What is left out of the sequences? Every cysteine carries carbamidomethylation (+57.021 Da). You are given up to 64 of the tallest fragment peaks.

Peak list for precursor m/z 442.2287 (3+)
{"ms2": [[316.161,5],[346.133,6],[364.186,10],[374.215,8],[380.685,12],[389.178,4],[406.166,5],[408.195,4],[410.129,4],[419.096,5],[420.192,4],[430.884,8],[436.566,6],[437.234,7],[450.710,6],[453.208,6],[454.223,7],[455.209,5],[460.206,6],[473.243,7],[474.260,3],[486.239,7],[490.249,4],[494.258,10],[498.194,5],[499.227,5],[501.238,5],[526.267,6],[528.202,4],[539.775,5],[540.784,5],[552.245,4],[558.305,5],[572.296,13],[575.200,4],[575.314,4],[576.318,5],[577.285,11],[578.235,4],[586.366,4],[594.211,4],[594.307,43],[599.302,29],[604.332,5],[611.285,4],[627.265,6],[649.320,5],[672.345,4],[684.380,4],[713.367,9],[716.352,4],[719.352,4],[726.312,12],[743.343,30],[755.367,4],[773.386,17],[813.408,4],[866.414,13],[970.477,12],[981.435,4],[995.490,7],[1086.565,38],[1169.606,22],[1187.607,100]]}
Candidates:
1. HTVNIDRDQAR - almost certain, 99%
Modified residues: none | Elemental formula: C53H89N21O19 | Error: -0.1 ppm | Bond coverage: 6 of 10 | Measured neutral mass: 1323.664 Da
Fragment annotation: 374.22 = y3+, 380.69 = y6++, 437.23 = y7++, 494.26 = y8++, 594.31 = y10++, 743.34 = y6-NH3+, 970.48 = y8-NH3+, 1086.57 = y9+, 1169.61 = y10-H2O+, 1187.61 = y10+

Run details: Source organism: Flavobacterium johnsoniae. Sample conditions: medium: CYE medium. Digestion enzyme: trypsin. Instrument used: timsTOF Pro.